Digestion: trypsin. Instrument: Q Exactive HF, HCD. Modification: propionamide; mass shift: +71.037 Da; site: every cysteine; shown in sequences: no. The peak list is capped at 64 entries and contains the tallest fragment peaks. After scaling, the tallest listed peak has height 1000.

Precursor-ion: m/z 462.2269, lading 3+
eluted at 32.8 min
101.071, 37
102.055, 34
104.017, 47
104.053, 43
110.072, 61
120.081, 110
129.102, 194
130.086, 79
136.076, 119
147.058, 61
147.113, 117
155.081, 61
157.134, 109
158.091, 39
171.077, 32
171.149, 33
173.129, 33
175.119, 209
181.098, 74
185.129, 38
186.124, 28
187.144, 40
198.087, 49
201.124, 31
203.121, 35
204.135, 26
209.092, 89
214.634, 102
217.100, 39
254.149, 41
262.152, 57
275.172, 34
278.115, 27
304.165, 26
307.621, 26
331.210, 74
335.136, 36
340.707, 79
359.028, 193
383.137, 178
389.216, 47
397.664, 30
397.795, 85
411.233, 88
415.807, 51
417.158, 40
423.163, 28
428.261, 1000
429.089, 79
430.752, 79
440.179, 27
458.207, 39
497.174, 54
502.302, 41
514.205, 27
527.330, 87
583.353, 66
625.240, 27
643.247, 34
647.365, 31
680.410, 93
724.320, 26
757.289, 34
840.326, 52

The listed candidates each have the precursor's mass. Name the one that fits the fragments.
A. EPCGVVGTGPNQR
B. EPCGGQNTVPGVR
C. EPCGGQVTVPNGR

Final answer: B, EPCGGQNTVPGVR. b and y ions that find a matching peak: 1 for A, 7 for B and 2 for C.

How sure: 99%
Annotation:
428.26 → y4
175.12 → y1
383.14 → b3-18
214.63 → y4^2
209.09 → b2-18
411.23 → y4-17
527.33 → y5
331.21 → y3
155.08 → int(PG)
840.33 → b8-18
254.15 → int(VPG)
158.09 → y1-17
101.07 → imm(Q)
102.06 → a1
643.25 → b6
757.29 → b7
173.13 → int(TV-28)
201.12 → int(TV)
625.24 → b6-18
514.21 → int(PCGGQ)